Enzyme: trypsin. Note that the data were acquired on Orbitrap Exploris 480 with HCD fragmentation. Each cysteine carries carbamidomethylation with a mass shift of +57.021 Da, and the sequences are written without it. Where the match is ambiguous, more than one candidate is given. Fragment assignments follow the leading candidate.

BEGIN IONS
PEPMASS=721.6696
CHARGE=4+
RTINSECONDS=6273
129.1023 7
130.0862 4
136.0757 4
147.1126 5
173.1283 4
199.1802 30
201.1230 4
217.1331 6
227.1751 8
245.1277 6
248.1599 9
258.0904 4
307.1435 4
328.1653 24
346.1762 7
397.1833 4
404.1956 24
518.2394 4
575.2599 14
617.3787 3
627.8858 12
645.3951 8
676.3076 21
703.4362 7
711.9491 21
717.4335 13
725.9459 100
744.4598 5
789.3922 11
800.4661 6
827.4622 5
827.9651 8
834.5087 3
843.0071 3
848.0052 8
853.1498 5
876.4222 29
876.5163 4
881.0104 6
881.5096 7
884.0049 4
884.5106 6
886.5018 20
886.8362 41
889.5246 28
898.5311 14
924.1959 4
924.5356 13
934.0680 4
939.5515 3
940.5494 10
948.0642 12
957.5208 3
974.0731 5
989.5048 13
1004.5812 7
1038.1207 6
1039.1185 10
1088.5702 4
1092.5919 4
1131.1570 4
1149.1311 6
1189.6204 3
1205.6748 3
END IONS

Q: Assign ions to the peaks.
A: y1 147.1126 | y2 248.1599 | y6 645.3951 | y7 744.4598 | y9 1004.5812 | y16^2+ 843.0071 | y17^2+ 924.5356 | y18^2+ 974.0731 | y19^2+ 1038.1207 | y20^2+ 1131.1570 | y24^3+ 886.5018 | y25^3+ 924.1959 | b2 227.1751 | b16^2+ 884.0049 | b17^2+ 940.5494 | b22^2+ 1205.6748 | y1-H2O 129.1023 | y1-NH3 130.0862 | a2 199.1802 | TSAH internal 397.1833 | imm(Y) 136.0757 | b16^2+ M+1 884.5106 | y24^3+ M+1 886.8362

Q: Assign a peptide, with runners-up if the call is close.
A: LITSAHWKVYLAARGVLPYVGNLITK
Conf.: 0.99
Other contenders: nothing close

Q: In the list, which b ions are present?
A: b2, b16, b17 and b22.

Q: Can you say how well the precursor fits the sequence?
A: Computed m/z 721.6706, giving -1.4 ppm error.